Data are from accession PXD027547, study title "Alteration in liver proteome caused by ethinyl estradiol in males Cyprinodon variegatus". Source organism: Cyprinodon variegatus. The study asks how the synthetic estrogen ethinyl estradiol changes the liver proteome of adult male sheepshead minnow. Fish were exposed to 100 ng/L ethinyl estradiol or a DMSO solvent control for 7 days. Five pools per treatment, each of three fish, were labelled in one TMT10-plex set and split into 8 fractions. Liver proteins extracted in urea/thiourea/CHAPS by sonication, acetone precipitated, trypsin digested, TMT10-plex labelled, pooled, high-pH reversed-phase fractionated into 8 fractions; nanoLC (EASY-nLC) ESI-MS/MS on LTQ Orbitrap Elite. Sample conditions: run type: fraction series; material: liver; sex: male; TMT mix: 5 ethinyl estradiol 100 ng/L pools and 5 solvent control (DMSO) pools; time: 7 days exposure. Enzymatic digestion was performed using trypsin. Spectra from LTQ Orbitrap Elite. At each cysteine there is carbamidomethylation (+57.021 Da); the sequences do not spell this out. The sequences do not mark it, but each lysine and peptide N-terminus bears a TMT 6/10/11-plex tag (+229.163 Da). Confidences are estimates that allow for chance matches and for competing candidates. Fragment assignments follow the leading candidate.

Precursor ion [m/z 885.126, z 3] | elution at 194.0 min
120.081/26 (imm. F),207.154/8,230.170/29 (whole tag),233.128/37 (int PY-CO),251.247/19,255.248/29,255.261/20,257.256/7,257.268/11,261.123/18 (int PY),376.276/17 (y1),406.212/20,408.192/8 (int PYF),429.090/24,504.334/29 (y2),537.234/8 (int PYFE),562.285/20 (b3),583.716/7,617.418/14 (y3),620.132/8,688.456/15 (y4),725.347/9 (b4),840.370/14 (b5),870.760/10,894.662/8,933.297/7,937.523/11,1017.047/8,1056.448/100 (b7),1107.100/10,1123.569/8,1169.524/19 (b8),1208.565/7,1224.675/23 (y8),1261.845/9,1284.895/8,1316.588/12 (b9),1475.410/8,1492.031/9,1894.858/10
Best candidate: MSNYDTDLFIPYFEAIQK (prob. 0.99)
Modifications: only the fixed ones
Chemical formula: C118[13C]8H187N23[15N]2O35S
Bonds covered: 11 of 17
Protein's organism: Cyprinodon variegatus
Stretches of unproven order: M1-N3, T6-D7, P11-E14